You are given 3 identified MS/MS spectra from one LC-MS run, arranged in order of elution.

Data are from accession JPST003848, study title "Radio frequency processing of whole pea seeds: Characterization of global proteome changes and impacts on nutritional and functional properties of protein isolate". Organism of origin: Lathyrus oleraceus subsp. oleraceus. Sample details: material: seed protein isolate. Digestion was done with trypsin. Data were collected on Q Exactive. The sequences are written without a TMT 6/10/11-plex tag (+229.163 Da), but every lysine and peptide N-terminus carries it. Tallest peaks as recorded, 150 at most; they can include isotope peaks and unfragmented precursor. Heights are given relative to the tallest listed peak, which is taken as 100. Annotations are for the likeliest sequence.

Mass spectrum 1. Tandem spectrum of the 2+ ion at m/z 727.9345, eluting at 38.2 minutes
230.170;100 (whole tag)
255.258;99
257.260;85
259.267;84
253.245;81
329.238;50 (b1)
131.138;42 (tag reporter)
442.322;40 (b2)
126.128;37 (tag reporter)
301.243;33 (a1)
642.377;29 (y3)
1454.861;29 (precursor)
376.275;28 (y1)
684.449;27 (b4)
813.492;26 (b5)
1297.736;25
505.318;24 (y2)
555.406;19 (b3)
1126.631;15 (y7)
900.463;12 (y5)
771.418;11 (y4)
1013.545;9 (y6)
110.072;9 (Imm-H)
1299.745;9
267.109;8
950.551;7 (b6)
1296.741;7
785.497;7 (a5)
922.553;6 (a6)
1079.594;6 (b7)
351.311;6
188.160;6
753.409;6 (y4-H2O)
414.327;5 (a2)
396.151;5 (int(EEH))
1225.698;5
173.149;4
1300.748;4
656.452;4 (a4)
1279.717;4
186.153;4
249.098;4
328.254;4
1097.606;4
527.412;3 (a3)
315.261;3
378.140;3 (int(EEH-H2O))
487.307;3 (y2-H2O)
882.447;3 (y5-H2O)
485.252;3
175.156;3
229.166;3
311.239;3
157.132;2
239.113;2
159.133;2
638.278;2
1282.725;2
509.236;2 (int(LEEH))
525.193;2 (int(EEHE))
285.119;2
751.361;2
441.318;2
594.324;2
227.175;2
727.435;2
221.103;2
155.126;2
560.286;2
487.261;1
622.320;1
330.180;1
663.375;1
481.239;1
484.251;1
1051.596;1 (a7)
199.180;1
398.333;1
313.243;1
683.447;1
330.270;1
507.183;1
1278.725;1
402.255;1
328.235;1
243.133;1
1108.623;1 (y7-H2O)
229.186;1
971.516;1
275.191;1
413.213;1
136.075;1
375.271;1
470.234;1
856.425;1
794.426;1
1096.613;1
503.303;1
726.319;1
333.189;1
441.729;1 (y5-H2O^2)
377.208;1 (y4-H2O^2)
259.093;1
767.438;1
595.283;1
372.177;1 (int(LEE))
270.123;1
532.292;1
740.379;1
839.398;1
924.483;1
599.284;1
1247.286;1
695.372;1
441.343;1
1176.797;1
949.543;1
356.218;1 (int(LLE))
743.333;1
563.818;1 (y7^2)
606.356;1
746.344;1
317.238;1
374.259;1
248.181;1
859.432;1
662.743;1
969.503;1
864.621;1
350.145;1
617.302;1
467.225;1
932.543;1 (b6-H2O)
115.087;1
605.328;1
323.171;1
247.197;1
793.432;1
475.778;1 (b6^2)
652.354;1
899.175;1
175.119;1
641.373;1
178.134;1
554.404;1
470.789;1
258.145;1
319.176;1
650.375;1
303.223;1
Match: VLLEEHEK
P(correct): 0.99

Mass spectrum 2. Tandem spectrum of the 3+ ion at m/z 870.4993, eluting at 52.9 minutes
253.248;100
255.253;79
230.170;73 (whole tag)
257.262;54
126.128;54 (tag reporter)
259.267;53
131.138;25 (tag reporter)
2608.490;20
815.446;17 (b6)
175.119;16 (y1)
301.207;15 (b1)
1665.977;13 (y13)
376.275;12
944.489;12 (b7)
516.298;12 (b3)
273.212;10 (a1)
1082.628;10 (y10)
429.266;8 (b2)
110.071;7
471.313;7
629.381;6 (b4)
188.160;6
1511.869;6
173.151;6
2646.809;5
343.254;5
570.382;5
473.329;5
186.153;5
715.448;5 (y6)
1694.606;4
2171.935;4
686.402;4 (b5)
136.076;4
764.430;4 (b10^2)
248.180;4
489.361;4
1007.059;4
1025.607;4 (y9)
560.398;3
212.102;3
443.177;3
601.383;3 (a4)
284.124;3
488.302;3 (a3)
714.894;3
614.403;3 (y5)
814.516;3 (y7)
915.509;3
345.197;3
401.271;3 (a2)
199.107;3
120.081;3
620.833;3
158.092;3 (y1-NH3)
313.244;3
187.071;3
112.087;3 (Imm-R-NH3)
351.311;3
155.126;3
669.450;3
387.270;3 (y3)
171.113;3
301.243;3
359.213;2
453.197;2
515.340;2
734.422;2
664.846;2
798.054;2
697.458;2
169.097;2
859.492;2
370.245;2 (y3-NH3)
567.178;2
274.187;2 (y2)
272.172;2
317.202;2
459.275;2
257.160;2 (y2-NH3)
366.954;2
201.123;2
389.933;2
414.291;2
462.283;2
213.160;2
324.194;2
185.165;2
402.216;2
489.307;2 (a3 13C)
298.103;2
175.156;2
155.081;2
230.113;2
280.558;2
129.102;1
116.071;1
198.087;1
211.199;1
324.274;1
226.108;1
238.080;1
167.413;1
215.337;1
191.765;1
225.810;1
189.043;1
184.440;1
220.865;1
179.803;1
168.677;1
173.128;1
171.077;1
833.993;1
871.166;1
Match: AQSLGEEPEKGPNVTQVLVR
P(correct): 0.90

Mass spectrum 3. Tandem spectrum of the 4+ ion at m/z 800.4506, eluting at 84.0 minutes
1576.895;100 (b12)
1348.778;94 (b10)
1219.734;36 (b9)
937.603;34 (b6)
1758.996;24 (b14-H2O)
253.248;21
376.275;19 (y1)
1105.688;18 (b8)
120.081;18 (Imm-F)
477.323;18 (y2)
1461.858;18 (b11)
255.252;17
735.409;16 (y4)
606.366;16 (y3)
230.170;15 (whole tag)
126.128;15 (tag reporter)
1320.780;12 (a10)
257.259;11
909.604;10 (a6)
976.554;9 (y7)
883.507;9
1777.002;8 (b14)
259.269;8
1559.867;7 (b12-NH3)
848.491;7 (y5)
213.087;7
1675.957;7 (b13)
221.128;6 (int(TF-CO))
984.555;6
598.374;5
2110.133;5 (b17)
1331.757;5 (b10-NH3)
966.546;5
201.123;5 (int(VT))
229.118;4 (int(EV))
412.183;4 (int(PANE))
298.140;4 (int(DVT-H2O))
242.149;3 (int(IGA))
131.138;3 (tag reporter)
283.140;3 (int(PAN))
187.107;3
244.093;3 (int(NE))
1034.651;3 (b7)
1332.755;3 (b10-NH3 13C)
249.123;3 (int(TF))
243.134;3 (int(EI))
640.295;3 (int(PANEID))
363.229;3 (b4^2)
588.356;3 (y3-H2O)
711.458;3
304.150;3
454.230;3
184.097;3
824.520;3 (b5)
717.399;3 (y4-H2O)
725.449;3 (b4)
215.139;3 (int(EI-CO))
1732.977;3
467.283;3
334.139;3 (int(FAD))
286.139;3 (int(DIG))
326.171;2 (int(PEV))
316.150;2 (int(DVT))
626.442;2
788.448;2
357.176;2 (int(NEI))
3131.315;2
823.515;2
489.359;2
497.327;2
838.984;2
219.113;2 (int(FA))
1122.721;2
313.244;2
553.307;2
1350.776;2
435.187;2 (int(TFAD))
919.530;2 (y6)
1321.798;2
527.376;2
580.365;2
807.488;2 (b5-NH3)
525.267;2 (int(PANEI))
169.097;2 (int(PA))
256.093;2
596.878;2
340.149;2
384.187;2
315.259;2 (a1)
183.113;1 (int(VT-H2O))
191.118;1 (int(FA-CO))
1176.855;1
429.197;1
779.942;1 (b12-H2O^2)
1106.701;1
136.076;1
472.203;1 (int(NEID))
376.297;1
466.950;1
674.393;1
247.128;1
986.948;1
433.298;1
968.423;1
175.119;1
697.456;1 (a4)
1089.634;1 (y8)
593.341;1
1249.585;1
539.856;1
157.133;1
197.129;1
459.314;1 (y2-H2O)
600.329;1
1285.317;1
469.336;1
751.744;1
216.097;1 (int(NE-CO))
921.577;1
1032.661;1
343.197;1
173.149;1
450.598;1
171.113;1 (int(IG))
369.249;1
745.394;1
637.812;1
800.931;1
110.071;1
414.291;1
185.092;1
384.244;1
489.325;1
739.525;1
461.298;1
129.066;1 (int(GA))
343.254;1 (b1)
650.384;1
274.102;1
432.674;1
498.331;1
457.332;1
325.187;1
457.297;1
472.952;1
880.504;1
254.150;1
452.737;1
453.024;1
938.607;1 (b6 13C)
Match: IRPEVIPANEIDVTFADIGALEETK
P(correct): 0.99